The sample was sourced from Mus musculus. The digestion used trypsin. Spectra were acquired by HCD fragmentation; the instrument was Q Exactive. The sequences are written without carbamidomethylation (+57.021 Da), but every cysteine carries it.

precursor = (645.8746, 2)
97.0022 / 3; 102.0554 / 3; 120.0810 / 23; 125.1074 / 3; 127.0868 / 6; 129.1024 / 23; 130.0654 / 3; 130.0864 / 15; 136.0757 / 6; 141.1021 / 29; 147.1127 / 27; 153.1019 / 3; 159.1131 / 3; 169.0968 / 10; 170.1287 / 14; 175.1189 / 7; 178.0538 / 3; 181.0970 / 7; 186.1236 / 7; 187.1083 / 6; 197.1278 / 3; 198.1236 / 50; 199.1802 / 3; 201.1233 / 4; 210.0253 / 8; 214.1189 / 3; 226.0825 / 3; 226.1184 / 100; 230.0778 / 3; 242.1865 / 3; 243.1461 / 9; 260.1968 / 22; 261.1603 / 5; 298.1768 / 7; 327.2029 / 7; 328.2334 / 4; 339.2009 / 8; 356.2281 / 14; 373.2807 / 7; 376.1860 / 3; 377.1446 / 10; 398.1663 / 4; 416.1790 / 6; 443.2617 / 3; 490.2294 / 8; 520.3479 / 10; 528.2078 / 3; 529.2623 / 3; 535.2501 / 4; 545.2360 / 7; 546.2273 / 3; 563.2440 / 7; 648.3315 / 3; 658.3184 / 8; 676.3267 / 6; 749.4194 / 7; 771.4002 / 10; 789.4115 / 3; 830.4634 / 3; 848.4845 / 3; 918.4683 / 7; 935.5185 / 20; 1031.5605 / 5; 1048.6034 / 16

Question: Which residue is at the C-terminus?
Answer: The residue is lysine (K).

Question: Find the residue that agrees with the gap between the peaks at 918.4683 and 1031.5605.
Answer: A difference of 113.0922 is observed; it matches leucine or isoleucine (L/I), residue mass 113.0841.

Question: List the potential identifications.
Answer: KNLAYVDNILK, secure, 98%

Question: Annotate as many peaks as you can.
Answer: [(129.10, "y1-H2O"), (130.09, "y1-NH3"), (136.08, "imm. Y"), (147.11, "y1"), (226.12, "b2-NH3"), (230.08, "internal DN"), (242.19, "y2-H2O"), (243.15, "b2"), (260.20, "y2"), (328.23, "a3"), (339.20, "b3-NH3"), (356.23, "b3"), (373.28, "y3"), (918.47, "b8"), (935.52, "y8"), (1031.56, "b9"), (1048.60, "y9")]

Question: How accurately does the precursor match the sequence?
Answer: The computed m/z is 645.8744; the error is therefore +0.2 ppm.

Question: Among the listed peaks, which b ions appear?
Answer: b2, b3, b8 and b9.